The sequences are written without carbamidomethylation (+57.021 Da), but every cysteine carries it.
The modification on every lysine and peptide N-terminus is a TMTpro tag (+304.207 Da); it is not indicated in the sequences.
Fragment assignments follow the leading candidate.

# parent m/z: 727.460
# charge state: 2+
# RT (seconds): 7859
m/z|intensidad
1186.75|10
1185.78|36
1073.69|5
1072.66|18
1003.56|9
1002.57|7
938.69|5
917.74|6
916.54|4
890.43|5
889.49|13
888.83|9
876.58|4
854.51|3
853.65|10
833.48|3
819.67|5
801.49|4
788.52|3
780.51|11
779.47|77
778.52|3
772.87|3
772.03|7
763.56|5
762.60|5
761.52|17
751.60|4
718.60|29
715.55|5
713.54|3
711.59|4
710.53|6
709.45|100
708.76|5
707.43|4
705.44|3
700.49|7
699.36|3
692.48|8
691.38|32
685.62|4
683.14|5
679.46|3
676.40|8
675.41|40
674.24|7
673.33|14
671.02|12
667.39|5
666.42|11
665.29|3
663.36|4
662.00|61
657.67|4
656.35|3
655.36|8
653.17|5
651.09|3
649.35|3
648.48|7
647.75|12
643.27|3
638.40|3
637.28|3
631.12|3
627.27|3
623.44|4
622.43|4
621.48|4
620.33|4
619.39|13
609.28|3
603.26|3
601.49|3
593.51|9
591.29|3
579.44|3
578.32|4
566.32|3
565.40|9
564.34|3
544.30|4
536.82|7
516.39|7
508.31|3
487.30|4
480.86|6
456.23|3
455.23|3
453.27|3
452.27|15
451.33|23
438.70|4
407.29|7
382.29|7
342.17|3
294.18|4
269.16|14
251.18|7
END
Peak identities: 269.16 y2 +HL, 382.29 y3 +L, 578.32 y5 +PV, 675.41 y6 +P, 788.52 y7 +L, 889.49 y8 +T, 1002.57 y9 +L, 452.27 b1 +F, 565.40 b2 +L, 666.42 b3 +T, 779.47 b4 +L, 876.58 b5 +P, 1072.66 b7 +PV, 1185.78 b8 +L, 662.00 b9^2+ +H, 251.18 y2-H2O, 648.48 b3-H2O, 761.52 b4-H2O, 638.40 a3, 718.60 precursor-H2O^2+, 453.27 b1 isotope, 566.32 b2 isotope, 649.35 b3-H2O isotope, 667.39 b3 isotope, 676.40 y6 isotope, 762.60 b4-H2O isotope, 780.51 b4 isotope, 890.43 y8 isotope, 1073.69 b7 isotope, 1186.75 b8 isotope
Candidate: FLTLPPVLHL (99%)
Elemental formula: C66[13C]7H117N13[15N]2O15
Calculated mass: 1452.9029 Da
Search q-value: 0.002
Protein: Ubiquitin carboxyl-terminal hydrolase 7 (Usp7, Q4VSI4)
Position in protein: 396-405
Specificity: one end was not made by the enzyme
Residues the ladder does not order: P6-V7

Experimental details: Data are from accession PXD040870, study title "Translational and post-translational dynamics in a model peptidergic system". Material from Rattus norvegicus was analysed. Recorded for this sample: strain: Sprague Dawley; material: supraoptic nucleus (neuronal cell bodies); group: treatments mixed within TMT plex: control and 48 h water deprivation; fraction: 13. The enzyme used for digestion was trypsin. The spectra come from Orbitrap Fusion Lumos, and fragmentation was by CID. Fragment masses are of low resolution, good to about 0.5 m/z.